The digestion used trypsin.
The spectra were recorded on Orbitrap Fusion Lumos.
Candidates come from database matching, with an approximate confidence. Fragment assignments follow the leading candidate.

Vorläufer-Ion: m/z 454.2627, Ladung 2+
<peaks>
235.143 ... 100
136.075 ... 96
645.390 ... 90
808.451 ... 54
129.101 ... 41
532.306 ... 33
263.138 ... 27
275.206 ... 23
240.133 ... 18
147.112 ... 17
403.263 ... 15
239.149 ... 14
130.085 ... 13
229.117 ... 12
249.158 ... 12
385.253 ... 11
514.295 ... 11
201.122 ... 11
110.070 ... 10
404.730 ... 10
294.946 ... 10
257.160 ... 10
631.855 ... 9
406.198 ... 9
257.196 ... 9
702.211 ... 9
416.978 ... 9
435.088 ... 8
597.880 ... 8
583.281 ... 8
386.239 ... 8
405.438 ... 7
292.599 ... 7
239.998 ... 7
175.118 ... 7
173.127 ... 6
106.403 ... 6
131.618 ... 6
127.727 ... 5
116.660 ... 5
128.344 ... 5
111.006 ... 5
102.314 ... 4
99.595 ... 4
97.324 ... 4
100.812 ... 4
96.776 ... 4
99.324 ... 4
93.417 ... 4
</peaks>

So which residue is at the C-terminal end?
That is lysine (K).

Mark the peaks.
147.112 y1 +K, 275.206 y2 +K, 403.263 y3 +Q, 532.306 y4 +E, 645.390 y5 +L, 808.451 y6 +Y, 404.730 y6++, 263.138 b2 +VY, 129.101 y1-H2O, 130.085 y1-NH3, 257.196 y2-H2O, 385.253 y3-H2O, 386.239 y3-NH3, 514.295 y4-H2O, 235.143 a2, 257.160 internal QK, 406.198 internal YLE, 136.075 imm(Y)

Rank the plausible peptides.
1. VYLEQKK - secure, 99%